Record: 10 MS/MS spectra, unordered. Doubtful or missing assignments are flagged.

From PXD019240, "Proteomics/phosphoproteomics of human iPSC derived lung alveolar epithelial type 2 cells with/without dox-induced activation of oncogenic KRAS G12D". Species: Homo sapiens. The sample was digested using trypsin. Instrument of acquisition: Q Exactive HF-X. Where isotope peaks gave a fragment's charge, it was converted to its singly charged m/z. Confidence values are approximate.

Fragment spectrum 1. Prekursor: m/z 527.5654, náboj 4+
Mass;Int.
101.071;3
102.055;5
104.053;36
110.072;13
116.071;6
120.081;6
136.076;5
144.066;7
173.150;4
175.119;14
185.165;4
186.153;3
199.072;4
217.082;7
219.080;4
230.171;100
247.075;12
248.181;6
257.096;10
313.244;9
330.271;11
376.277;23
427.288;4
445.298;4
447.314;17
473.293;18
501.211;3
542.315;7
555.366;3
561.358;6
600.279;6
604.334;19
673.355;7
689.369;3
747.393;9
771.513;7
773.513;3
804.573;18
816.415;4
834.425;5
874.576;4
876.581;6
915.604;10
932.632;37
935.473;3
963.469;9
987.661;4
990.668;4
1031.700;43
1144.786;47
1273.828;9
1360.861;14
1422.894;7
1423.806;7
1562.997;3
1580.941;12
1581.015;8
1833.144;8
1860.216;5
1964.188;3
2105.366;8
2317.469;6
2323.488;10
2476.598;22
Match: [Acetyl]-TMDK[TMT6plex]SELVQK[TMT6plex]AK[TMT6plex]
ID confidence: high, 99%
Calculated monoisotopic mass: 2106.2327 Da | Mass error: -0.1 ppm | Intensity explained: 69%
Peak assignments:
mz,ion
101.071,Q immonium
102.055,E immonium
104.053,M immonium
116.071,a1
144.066,b1
199.072,int SE-H2O
217.082,int SE
219.080,int MD-CO
230.171,whole tag
247.075,int MD
257.096,b2-H2O
376.277,y1
427.288,int K[TMT6plex]S-H2O
445.298,int K[TMT6plex]S
447.314,y2
473.293,int DK[TMT6plex]
604.334,int MDK[TMT6plex]
689.369,int DK[TMT6plex]SE
747.393,b4
804.573,y3
816.415,b5-H2O
834.425,b5
915.604,y4-NH3
932.632,y4
935.473,a6
963.469,b6
1031.700,y5
1144.786,y6
1273.828,y7
1360.861,y8
1833.144,y10
1964.188,y11

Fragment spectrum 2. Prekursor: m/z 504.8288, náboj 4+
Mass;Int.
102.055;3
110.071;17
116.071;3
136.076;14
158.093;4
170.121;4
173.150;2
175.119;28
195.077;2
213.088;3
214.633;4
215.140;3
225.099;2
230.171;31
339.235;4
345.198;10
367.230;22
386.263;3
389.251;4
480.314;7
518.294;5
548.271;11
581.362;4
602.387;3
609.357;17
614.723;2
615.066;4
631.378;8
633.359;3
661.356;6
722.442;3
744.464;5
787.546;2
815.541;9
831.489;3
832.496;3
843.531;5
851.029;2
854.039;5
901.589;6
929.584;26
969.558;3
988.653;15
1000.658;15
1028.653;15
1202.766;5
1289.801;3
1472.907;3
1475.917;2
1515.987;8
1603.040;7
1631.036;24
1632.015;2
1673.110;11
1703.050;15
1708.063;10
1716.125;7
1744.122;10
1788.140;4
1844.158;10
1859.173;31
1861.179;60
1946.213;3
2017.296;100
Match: [TMT6plex]-DIK[TMT6plex]NVPFK[TMT6plex]IVR
ID confidence: high, 99%
Calculated monoisotopic mass: 2015.2864 Da | Mass error: -0.2 ppm | Intensity explained: 24%
Peak assignments:
mz,ion
158.093,y1-NH3
175.119,y1
230.171,whole tag
345.198,b1
787.546,a3
815.541,b3
901.589,a4
929.584,b4
988.653,y6
1000.658,a5
1028.653,b5

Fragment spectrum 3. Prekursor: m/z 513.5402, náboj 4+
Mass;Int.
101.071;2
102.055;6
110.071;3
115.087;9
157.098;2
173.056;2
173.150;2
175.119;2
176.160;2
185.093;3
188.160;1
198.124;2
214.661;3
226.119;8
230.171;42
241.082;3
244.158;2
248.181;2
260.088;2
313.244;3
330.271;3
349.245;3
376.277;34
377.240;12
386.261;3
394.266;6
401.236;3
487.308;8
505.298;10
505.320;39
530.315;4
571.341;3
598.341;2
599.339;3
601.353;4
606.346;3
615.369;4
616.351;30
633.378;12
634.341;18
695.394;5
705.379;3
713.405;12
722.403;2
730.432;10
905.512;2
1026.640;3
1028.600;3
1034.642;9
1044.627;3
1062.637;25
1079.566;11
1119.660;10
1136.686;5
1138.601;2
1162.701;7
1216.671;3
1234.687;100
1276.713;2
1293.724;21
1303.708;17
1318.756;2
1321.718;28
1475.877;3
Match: [TMT6plex]-FQEAK[TMT6plex]GDSPQEK[TMT6plex]
ID confidence: high, 99%
Calculated monoisotopic mass: 2050.1304 Da | Mass error: +0.7 ppm | Intensity explained: 83%
Peak assignments:
mz,ion
101.071,Q immonium
102.055,E immonium
157.098,int SP-CO
173.056,int GD
185.093,int SP
198.124,int PQ-CO
226.119,int PQ
230.171,whole tag
244.158,y2-H2O++
260.088,int GDS
349.245,a1
376.277,y1
377.240,b1
487.308,y2-H2O
505.298,b2
505.320,y2
530.315,int K[TMT6plex]GD
601.353,int AK[TMT6plex]GD
606.346,a3
615.369,y3-H2O
616.351,y3-NH3
633.378,y3
634.341,b3
705.379,b4
713.405,y4-NH3
730.432,y4
1034.642,a5
1044.627,b5-H2O
1062.637,b5
1119.660,b6
1216.671,b7-H2O
1234.687,b7
1293.724,a8
1303.708,b8-H2O
1321.718,b8

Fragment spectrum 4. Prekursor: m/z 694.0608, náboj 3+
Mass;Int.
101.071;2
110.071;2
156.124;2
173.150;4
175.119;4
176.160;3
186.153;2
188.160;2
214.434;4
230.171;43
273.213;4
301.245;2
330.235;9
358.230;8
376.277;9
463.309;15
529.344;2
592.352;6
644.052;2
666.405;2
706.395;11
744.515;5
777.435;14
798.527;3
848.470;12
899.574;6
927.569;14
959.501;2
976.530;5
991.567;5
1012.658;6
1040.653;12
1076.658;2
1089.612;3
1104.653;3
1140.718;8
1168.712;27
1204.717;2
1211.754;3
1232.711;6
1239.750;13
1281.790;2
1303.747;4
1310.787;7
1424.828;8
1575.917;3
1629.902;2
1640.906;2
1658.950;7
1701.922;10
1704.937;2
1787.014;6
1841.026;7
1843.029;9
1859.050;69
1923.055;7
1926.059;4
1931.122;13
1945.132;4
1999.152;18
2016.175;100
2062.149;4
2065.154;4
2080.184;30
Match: [TMT6plex]-QM[Oxidation]K[TMT6plex]ELQAANESK[TMT6plex]
ID confidence: high, 99%
Calculated monoisotopic mass: 2079.1603 Da | Mass error: +0.1 ppm | Intensity explained: 48%
Peak assignments:
mz,ion
101.071,Q immonium
230.171,whole tag
330.235,a1
358.230,b1
376.277,y1
463.309,y2
592.352,y3
706.395,y4
777.435,y5
798.527,b3-CH4SO
848.470,y6
927.569,b4-CH4SO
959.501,y7-NH3
976.530,y7
991.567,b4
1040.653,b5-CH4SO
1076.658,a5
1089.612,y8
1104.653,b5
1168.712,b6-CH4SO
1204.717,a6
1232.711,b6
1239.750,b7-CH4SO
1303.747,b7
1310.787,b8-CH4SO
1424.828,b9-CH4SO
1575.917,y10
1640.906,b11-CH4SO
1658.950,y11-CH4SO
1704.937,y11-H2O
2080.184,precursor

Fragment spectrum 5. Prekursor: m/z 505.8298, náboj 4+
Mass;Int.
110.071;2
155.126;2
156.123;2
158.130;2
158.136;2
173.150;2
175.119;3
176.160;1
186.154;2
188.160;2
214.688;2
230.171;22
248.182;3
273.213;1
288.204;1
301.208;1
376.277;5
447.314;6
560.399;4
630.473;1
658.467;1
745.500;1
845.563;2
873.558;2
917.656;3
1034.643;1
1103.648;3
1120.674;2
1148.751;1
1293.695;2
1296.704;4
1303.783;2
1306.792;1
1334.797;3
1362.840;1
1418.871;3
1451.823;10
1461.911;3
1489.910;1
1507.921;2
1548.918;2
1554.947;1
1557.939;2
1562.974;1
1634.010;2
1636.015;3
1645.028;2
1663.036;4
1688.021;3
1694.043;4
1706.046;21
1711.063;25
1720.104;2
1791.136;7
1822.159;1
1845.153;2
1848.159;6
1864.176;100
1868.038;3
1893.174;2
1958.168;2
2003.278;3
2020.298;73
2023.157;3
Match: [TMT6plex]-AK[TMT6plex]SQTEK[TMT6plex]LAK[TMT6plex]
ID confidence: fairly high, 90%
Calculated monoisotopic mass: 2019.2864 Da | Mass error: +1.9 ppm | Intensity explained: 34%
Peak assignments:
mz,ion
230.171,whole tag
273.213,a1
301.208,b1
376.277,y1
447.314,y2
560.399,y3
630.473,a2
658.467,b2
745.500,b3
845.563,a4
873.558,b4
917.656,y4
1103.648,b6
1362.840,y8
1645.028,b9
1720.104,y9
2020.298,precursor

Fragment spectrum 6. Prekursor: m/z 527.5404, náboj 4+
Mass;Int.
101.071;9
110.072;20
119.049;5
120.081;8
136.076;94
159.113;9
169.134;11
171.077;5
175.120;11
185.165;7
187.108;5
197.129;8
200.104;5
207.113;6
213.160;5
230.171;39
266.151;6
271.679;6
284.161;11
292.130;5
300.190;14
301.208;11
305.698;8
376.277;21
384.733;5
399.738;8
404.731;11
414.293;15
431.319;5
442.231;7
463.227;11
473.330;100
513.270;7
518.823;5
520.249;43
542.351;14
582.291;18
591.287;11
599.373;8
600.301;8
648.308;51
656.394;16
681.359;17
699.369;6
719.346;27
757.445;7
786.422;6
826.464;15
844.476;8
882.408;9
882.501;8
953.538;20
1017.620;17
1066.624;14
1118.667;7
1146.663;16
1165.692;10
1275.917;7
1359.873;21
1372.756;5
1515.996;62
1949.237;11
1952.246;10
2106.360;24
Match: [TMT6plex]-MK[TMT6plex]GLEEPEM[Oxidation]DPK[TMT6plex]
ID confidence: fairly high, 90%
Calculated monoisotopic mass: 2106.1309 Da | Mass error: +0.7 ppm | Intensity explained: 21%
Peak assignments:
mz,ion
230.171,whole tag
376.277,y1
473.330,y2
1017.620,b5
1118.667,a6
1146.663,b6
1372.756,b8

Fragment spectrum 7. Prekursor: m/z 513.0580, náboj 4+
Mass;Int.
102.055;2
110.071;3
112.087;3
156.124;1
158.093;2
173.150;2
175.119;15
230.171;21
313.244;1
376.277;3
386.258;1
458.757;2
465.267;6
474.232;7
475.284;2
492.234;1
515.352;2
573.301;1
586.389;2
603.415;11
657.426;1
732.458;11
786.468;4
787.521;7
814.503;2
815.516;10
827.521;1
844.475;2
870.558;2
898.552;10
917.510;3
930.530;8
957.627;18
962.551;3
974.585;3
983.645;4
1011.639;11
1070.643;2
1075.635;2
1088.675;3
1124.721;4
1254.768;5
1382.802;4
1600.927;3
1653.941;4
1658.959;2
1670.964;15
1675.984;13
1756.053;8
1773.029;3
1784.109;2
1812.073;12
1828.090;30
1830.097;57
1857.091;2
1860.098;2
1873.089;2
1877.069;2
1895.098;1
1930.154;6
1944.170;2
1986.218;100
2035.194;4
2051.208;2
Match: [TMT6plex]-GGNK[TMT6plex]M[Oxidation]IIEEAK[TMT6plex]R
ID confidence: fairly high, 90%
Calculated monoisotopic mass: 2048.2021 Da | Mass error: +0.4 ppm | Intensity explained: 27%
Peak assignments:
mz,ion
102.055,E immonium
112.087,R-NH3 immonium
158.093,y1-NH3
175.119,y1
230.171,whole tag
515.352,y2-NH3
586.389,y3-NH3
603.415,y3
732.458,y4
787.521,a4
815.516,b4
844.475,y5-NH3
898.552,b5-CH4SO
962.551,b5
974.585,y6
1011.639,b6-CH4SO
1070.643,y7-NH3
1075.635,b6
1124.721,b7-CH4SO
1382.802,b9-CH4SO
1857.091,b11-H2O

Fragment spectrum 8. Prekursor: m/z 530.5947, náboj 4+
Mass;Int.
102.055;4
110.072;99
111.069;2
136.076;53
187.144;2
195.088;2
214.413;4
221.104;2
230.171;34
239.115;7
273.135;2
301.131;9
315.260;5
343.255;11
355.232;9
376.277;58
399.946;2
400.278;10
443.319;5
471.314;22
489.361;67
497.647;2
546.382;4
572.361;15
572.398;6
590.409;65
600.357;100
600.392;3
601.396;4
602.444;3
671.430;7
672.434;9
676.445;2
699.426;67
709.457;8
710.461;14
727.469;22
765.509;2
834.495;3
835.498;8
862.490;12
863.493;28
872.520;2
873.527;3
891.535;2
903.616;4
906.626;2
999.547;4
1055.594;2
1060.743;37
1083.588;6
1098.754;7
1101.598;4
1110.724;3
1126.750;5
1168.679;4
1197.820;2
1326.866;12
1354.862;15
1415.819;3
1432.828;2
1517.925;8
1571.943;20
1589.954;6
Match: [TMT6plex]-RVVK[TMT6plex]GQVEYLLK[TMT6plex]
ID confidence: fairly high, 90%
Calculated monoisotopic mass: 2118.3497 Da | Mass error: -0.0 ppm | Intensity explained: 28%
Peak assignments:
mz,ion
102.055,E immonium
136.076,Y immonium
230.171,whole tag
376.277,y1
489.361,y2
602.444,y3
765.509,y4
1098.754,a6
1126.750,b6
1326.866,a8
1354.862,b8
1517.925,b9

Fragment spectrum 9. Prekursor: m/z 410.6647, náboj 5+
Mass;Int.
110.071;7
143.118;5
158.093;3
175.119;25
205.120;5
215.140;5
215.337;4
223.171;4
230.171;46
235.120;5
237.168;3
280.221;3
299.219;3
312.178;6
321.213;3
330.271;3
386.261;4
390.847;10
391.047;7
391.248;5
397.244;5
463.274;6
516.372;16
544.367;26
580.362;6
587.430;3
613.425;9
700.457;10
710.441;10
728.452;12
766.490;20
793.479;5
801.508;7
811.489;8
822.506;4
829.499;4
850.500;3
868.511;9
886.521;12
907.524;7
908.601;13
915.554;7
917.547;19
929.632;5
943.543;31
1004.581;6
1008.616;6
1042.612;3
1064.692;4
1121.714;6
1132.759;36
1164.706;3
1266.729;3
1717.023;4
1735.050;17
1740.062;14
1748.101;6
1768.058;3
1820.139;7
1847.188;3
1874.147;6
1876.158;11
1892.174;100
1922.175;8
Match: [TMT6plex]-K[TMT6plex]TK[TMT6plex]SSM[Oxidation]LPPK[TMT6plex]
ID confidence: low, 45%
Peak assignments:
mz,ion
230.171,whole tag
237.168,y2++
587.430,b1
917.547,y6
1004.581,y7
1132.759,b4

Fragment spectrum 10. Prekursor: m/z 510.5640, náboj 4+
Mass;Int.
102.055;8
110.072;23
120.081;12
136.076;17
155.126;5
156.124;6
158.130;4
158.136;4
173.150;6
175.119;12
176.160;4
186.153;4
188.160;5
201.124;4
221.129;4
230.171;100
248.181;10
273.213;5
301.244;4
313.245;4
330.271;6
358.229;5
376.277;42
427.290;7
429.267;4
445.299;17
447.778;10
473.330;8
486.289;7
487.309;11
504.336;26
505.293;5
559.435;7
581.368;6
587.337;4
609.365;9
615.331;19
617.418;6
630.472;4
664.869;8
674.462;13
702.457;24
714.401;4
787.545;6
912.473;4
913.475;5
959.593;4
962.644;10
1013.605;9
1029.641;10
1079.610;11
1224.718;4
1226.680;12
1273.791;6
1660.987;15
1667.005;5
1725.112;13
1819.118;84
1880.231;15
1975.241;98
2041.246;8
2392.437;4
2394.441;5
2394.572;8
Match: [TMT6plex]-K[TMT6plex]DLM[Oxidation]DK[TMT6plex]TQK[TMT6plex]
ID confidence: high, 99%
Calculated monoisotopic mass: 2038.2268 Da | Mass error: +0.1 ppm | Intensity explained: 31%
Peak assignments:
mz,ion
230.171,whole tag
376.277,y1
487.309,y2-NH3
504.336,y2
559.435,a1
674.462,a2
702.457,b2
787.545,a3
962.644,y4
1013.605,b5-CH4SO
1273.791,y7-CH4SO